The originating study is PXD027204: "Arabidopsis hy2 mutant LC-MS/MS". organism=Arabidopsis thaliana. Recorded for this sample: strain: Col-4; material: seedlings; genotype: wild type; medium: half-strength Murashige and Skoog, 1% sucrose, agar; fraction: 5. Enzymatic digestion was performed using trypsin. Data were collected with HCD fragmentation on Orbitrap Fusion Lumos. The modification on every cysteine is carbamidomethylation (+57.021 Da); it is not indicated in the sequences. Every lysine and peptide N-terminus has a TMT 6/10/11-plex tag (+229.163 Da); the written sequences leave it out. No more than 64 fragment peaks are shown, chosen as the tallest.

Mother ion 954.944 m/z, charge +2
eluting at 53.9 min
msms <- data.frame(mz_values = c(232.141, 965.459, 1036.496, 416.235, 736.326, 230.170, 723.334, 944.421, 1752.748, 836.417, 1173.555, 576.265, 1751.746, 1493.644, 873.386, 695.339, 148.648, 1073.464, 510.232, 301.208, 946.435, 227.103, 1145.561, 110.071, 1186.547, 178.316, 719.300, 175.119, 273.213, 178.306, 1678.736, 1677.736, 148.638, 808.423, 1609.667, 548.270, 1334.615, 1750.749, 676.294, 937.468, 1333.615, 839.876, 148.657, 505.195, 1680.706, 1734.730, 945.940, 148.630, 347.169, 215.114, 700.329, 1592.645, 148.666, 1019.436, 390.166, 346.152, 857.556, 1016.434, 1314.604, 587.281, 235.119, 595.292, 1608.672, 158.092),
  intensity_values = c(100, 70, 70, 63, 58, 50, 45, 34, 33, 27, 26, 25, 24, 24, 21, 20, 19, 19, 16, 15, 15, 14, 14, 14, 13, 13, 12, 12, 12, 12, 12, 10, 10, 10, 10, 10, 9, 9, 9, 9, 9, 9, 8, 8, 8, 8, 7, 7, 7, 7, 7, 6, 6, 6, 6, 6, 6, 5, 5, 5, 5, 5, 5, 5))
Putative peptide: ADCFIEAHPEYDGR - 99%
Modifications: only the fixed ones | Share of listed intensity explained: 81% | Backbone bonds with an ion: 12 of 13 | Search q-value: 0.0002
What each peak is: [(110.071, "imm(H)"), (158.092, "y1-17"), (175.119, "y1"), (215.114, "y2-17"), (227.103, "PE internal"), (230.170, "whole tag"), (232.141, "y2"), (235.119, "HP internal"), (273.213, "a1"), (301.208, "b1"), (347.169, "y3"), (390.166, "PEY internal"), (416.235, "b2"), (505.195, "PEYD internal"), (510.232, "y4"), (548.270, "a3"), (576.265, "b3"), (587.281, "b8^2"), (695.339, "a4"), (700.329, "b10^2"), (719.300, "y6-17"), (723.334, "b4"), (736.326, "y6"), (808.423, "a5"), (836.417, "b5"), (873.386, "y7"), (937.468, "a6"), (944.421, "y8"), (945.940, "prec-18^2"), (946.435, "prec-17^2"), (965.459, "b6"), (1036.496, "b7"), (1073.464, "y9"), (1145.561, "a8"), (1173.555, "b8"), (1186.547, "y10"), (1333.615, "y11"), (1334.615, "y11 iso1"), (1493.644, "y12"), (1608.672, "y13"), (1609.667, "y13 iso1"), (1677.736, "b12"), (1678.736, "b12 iso1")]